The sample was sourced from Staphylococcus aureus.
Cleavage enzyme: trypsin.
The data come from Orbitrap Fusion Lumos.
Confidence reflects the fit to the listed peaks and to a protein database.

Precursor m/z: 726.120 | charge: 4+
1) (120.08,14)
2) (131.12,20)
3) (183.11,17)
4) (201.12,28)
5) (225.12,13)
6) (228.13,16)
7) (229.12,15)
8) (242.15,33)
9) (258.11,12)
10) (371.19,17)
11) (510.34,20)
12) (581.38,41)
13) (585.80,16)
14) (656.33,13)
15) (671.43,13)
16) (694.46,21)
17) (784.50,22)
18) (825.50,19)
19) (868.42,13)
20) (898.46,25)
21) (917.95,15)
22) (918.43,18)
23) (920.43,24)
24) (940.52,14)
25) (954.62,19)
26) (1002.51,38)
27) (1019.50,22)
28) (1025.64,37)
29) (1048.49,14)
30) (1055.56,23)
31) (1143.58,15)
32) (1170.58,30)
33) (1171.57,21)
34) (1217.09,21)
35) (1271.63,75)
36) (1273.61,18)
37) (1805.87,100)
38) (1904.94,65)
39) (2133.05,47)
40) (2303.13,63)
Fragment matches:
mz,ion
510.34,y4
581.38,y5 +A
694.46,y6 +L
825.50,y7 +M
940.52,y8 +D
1055.56,y9 +D
1170.58,y10 +D
585.80,y10²⁺
1271.63,y11 +T
1805.87,y16
1904.94,y17 +V
1002.51,y18²⁺ +V
2133.05,y19 +E
2303.13,y21 +GL
242.15,b2 +IQ
371.19,b3 +E
656.33,b6 +VEG
898.46,b8 +LE
1143.58,y21-NH3²⁺
225.12,b2-NH3
201.12,int. EV-CO
229.12,int. EV
258.11,int. QE
Sequence: IQEVEGLEVVAVNDLTDDDMLAHLLK, carrying a sodium ion in place of a proton (+21.982 Da) at an undetermined site
P(correct): 90%
Neutral mass: 2900.451 Da